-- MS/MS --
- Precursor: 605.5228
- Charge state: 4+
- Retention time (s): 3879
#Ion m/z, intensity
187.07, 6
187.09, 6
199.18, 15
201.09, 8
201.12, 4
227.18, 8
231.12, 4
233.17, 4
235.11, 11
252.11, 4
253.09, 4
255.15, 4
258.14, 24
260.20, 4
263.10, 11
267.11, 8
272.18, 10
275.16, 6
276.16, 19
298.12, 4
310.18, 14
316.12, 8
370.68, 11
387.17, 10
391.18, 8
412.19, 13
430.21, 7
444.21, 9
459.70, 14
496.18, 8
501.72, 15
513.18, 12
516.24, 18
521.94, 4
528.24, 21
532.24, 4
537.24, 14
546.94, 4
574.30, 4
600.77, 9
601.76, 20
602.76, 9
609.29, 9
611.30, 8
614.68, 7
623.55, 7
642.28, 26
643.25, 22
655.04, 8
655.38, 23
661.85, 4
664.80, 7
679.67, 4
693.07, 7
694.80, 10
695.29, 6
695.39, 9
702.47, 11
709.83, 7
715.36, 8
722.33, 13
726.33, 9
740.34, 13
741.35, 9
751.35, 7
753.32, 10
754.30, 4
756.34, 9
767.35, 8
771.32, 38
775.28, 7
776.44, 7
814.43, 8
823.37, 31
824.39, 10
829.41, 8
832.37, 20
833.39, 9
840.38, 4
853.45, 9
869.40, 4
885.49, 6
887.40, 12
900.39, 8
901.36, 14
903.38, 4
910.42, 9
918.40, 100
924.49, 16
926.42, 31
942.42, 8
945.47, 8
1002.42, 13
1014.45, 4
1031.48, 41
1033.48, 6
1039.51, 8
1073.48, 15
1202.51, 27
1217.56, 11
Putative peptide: VKHEMDFDAEWLFENHDEK
P(correct): 99%
Other candidates: none in contention
Modifications: none | Chemical formula: C108H151N27O35S | Theoretical neutral mass: 2418.0587 Da | Bond coverage: 12 of 18 | Protein's organism: Homo sapiens | Observed mass: 2418.062 Da | Residues whose order the peaks leave open: V1-D6, E18-K19
Labelled peaks: 276.16 [y2+] | 391.18 [y3+] | 528.24 [y4+] | 642.28 [y5+] | 771.32 [y6+] | 918.40 [y7+] | 459.70 [y7++] | 1031.48 [y8+] | 516.24 [y8++] | 1217.56 [y9+] | 609.29 [y9++] | 840.38 [y13++] | 740.34 [b6+] | 370.68 [b6++] | 887.40 [b7+] | 444.21 [b7++] | 1002.42 [b8+] | 501.72 [b8++] | 1073.48 [b9+] | 537.24 [b9++] | 1202.51 [b10+] | 601.76 [b10++] | 694.80 [b11++] | 751.35 [b12++] | 258.14 [y2-H2O+] | 187.09 [y3-H2O++] | 753.32 [y6-H2O+] | 754.30 [y6-NH3+] | 900.39 [y7-H2O+] | 901.36 [y7-NH3+] | 1014.45 [y8-NH3+] | 600.77 [y9-NH3++] | 664.80 [y10-H2O++] | 722.33 [b6-H2O+] | 869.40 [b7-H2O+] | 187.07 [internal DA] | 201.09 [internal AE] | 235.11 [internal DF-CO] | 252.11 [internal NH] | 253.09 [internal HD] | 263.10 [internal DF] | 267.11 [internal HE] | 387.17 [internal AEW] | 496.18 [internal ENHD] | 513.18 [internal HEMD]

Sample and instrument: Organism: Homo sapiens. Sample conditions: strain: U2OS; treatment: untreated; time: 0 h; extract: His10-SUMO-2 conjugate purification (denaturing). The digest was prepared with trypsin. The spectra were recorded with HCD fragmentation.